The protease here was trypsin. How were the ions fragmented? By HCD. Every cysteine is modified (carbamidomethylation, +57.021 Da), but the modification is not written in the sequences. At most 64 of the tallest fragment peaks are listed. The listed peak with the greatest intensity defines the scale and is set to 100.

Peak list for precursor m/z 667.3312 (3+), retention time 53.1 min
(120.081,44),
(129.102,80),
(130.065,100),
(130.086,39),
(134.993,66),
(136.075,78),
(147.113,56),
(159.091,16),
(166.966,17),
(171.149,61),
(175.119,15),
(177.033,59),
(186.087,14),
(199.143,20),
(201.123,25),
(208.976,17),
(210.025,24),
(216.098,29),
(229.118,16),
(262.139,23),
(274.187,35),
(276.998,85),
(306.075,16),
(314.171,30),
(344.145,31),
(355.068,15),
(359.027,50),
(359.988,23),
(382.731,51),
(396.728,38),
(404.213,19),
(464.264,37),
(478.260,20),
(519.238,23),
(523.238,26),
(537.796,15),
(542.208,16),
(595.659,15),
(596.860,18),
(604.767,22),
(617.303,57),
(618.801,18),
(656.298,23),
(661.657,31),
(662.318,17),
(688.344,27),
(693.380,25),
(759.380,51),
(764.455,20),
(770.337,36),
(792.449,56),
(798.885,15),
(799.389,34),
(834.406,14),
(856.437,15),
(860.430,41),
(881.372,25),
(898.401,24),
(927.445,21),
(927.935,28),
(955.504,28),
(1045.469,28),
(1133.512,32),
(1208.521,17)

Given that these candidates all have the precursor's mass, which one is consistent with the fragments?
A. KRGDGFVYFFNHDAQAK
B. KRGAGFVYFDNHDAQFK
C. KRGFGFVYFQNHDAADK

KRGFGFVYFQNHDAADK, candidate C. Matched fragment ions of the b and y series: 2 for A, 2 for B and 19 for C.

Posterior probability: 99%
What each peak is: 147.113 -> y1; 262.139 -> y2; 404.213 -> y4; 519.238 -> y5; 656.298 -> y6; 770.337 -> y7; 898.401 -> y8; 1045.469 -> y9; 523.238 -> y9++; 1208.521 -> y10; 604.767 -> y10++; 693.380 -> b6; 792.449 -> b7; 396.728 -> b7++; 955.504 -> b8; 478.260 -> b8++; 798.885 -> b13++; 834.406 -> b14++; 927.445 -> b16++; 129.102 -> y1-H2O; 130.086 -> y1-NH3; 881.372 -> y8-NH3; 927.935 -> y16-NH3++; 764.455 -> a7; 661.657 -> precursor-NH3+++; 120.081 -> imm(F); 136.075 -> imm(Y)